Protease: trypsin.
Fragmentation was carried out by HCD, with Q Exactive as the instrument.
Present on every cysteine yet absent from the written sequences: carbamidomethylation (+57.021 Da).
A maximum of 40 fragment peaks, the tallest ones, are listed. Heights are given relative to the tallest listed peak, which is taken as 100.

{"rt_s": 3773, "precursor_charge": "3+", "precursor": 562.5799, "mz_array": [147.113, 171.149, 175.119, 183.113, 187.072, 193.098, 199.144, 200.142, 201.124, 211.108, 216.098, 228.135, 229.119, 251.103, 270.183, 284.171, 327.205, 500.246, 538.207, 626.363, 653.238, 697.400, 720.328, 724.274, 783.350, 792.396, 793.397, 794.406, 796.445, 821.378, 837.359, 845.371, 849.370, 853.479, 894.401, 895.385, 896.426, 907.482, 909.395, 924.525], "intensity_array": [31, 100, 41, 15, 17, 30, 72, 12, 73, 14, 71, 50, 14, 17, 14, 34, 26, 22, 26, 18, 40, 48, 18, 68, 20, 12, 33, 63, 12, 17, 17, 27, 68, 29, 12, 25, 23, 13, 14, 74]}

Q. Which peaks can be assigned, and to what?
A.
* 147.113 = y1 +K
* 538.207 = y4 +CCA
* 653.238 = y5 +D
* 724.274 = y6 +A
* 837.359 = y7 +L
* 500.246 = b4
* 720.328 = b6 +YG
* 849.370 = b7 +E
* 201.124 = y2-NH3
* 821.378 = a7

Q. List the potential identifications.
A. LRDN[+0.9840]YGELADCCAK
Confidence: 95%

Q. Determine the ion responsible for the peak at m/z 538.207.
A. That's y4 at m/z 538.207, in other words the last 4 residues (CCAK), charge 1+.

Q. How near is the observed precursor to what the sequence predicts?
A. The m/z should be 562.5801 in theory, so the error is -0.4 ppm.

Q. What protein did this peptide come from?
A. Albumin (Alb, P02770), residues 104 to 117.